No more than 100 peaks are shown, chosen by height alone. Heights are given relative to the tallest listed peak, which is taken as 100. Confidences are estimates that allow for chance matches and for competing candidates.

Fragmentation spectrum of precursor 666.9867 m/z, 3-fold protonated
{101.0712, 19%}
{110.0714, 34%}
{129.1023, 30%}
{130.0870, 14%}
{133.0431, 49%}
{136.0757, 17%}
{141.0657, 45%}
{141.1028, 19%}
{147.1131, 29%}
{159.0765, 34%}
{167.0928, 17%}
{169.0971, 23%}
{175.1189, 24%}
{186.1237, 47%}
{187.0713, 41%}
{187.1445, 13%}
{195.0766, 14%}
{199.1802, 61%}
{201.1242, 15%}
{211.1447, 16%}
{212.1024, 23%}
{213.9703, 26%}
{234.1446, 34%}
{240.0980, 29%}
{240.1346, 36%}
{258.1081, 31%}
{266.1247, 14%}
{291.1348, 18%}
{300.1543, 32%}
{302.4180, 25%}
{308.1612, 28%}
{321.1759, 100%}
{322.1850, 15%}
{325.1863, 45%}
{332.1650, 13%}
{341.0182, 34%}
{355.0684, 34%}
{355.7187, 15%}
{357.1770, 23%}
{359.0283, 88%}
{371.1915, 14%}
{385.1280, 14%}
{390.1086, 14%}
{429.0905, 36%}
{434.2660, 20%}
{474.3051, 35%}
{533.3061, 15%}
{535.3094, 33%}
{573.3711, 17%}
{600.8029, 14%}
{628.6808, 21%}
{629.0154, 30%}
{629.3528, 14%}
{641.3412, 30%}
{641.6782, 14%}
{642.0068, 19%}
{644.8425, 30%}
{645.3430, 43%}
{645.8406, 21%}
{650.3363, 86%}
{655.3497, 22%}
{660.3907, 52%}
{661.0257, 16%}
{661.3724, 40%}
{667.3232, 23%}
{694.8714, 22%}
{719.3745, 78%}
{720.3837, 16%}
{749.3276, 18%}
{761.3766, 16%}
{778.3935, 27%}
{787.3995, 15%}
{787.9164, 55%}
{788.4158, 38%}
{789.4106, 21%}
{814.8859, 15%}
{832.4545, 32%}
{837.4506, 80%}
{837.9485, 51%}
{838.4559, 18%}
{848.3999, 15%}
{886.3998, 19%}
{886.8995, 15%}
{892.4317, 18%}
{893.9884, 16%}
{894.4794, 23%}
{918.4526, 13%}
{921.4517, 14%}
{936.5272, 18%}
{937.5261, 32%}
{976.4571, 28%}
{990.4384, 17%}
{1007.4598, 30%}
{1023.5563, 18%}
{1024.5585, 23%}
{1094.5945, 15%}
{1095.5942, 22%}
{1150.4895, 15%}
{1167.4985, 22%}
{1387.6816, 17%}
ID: ADLAK[Carbamidomethyl]YIC[Carbamidomethyl]DNQDTISSK, probability 0.75
Precursor neutral mass: 1997.938 Da
Peaks accounted for: 147.1131 (y1+); 234.1446 (y2+); 321.1759 (y3+); 434.2660 (y4+); 535.3094 (y5+); 650.3363 (y6+); 778.3935 (y7+); 892.4317 (y8+); 1007.4598 (y9+); 1167.4985 (y10+); 814.8859 (y13++); 187.0713 (b2+); 300.1543 (b3+); 371.1915 (b4+); 719.3745 (b6+); 832.4545 (b7+); 129.1023 (y1-H2O+); 130.0870 (y1-NH3+); 761.3766 (y7-NH3+); 990.4384 (y9-NH3+); 159.0765 (a2+); 390.1086 (internal C[Carbamidomethyl]DN); 533.3061 (internal LAK[Carbamidomethyl]Y); 101.0712 (Q immonium); 133.0431 (C(cam) immonium); 136.0757 (Y immonium); 720.3837 (b6+ iso1)

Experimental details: Species of origin: Homo sapiens. The peptides come from proteins digested with trypsin. MS2 spectra: HCD, acquired on Q Exactive HF-X.